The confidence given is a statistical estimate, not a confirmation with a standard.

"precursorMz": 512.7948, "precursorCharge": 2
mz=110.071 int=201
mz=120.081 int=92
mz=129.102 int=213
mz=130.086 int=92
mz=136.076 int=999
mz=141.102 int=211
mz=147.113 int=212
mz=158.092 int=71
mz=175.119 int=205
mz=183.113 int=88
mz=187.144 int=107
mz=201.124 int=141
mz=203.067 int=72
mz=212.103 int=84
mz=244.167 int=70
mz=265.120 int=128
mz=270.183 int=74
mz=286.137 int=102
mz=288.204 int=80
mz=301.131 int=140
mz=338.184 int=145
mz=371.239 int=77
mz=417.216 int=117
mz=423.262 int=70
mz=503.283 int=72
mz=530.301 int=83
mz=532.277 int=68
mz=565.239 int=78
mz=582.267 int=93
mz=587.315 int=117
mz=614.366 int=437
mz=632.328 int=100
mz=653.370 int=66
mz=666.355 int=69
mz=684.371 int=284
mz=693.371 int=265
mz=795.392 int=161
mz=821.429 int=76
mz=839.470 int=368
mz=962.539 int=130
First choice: [Carbamidomethyl]-KPYGVLYK (prob. 35%); alternatively another sequence or form (prob. 65%)
Ion assignments: 136.076 = imm(Y); 839.470 = y7+; 129.102 = y1-H2O+; 147.113 = y1+; 417.216 = internal PYGV; 130.086 = y1-NH3+; 530.301 = internal PYGVL; 270.183 = internal GVL; 423.262 = y3+

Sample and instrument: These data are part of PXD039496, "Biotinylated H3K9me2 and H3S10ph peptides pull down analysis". The sample originates from Mus musculus. Mouse spermatogonial stem cells were differentiated in vitro for 48 h by co-culture with testicular somatic cells, and lysates were used for pull-down with biotinylated histone H3 peptides. Unmodified H3, H3K9me2 and H3S10ph peptide baits (three replicates each) were compared to identify modification-specific binding proteins. Sample conditions: strain: EGFP-SSC cell line; material: spermatogonial stem cell lysate; time: 48 h differentiation co-culture; extract: biotin-streptavidin peptide pull-down, on-bead digest. Proteins were proteolysed with trypsin. Note that the instrument was Orbitrap Fusion Lumos. These are deconvoluted peaks, so an ion of higher charge, the precursor included, can appear at its 1+ m/z.